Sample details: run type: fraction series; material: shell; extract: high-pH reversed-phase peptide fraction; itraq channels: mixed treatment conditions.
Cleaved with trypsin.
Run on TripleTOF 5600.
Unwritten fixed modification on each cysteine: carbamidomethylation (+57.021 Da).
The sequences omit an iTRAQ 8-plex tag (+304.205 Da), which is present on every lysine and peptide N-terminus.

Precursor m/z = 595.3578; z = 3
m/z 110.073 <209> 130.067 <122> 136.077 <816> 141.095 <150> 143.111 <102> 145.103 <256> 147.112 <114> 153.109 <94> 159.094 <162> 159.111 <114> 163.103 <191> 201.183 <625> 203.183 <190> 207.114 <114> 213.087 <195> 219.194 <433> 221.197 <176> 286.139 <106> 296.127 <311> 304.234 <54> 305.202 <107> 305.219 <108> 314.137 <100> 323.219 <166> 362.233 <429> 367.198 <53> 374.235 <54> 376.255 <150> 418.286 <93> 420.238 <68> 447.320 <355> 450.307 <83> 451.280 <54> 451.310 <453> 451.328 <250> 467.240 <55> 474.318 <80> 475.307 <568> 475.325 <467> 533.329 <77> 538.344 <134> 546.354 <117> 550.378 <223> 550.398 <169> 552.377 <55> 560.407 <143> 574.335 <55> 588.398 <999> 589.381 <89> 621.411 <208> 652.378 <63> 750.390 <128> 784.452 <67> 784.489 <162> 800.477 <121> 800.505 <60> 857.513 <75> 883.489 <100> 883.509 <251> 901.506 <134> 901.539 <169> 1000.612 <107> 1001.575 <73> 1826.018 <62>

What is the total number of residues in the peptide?
11 residues in total.

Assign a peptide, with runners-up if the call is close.
GLLPDTVYAVK 0.99

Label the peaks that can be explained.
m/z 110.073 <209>[none] 130.067 <122>[none] 136.077 <816>[immonium Y] 141.095 <150>[none] 143.111 <102>[none] 145.103 <256>[none] 147.112 <114>[none] 153.109 <94>[none] 159.094 <162>[none] 159.111 <114>[none] 163.103 <191>[none] 201.183 <625>[none] 203.183 <190>[none] 207.114 <114>[none] 213.087 <195>[internal PD] 219.194 <433>[none] 221.197 <176>[none] 286.139 <106>[none] 296.127 <311>[none] 304.234 <54>[none] 305.202 <107>[none] 305.219 <108>[none] 314.137 <100>[none] 323.219 <166>[none] 362.233 <429>[b1] 367.198 <53>[none] 374.235 <54>[none] 376.255 <150>[none] 418.286 <93>[none] 420.238 <68>[none] 447.320 <355>[a2] 450.307 <83>[none] 451.280 <54>[none] 451.310 <453>[y1] 451.328 <250>[none] 467.240 <55>[none] 474.318 <80>[none] 475.307 <568>[none] 475.325 <467>[b2] 533.329 <77>[none] 538.344 <134>[none] 546.354 <117>[none] 550.378 <223>[y2] 550.398 <169>[none] 552.377 <55>[none] 560.407 <143>[a3] 574.335 <55>[none] 588.398 <999>[b3] 589.381 <89>[none] 621.411 <208>[y3] 652.378 <63>[none] 750.390 <128>[none] 784.452 <67>[none] 784.489 <162>[y4] 800.477 <121>[b5] 800.505 <60>[none] 857.513 <75>[none] 883.489 <100>[none] 883.509 <251>[b6-H2O] 901.506 <134>[none] 901.539 <169>[b6] 1000.612 <107>[b7] 1001.575 <73>[none] 1826.018 <62>[none]

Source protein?
Carbohydrate-binding-like fold protein (Ahy_A06g027131, A0A445CMQ2), residues 1052 to 1062; the same sequence is also encoded elsewhere (other genes: 1).

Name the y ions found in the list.
y1, y2, y3 and y4.

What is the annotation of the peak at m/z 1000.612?
The peak at m/z 1000.612 is assigned to b7, which represents the first 7 residues (GLLPDTV), charge 1+.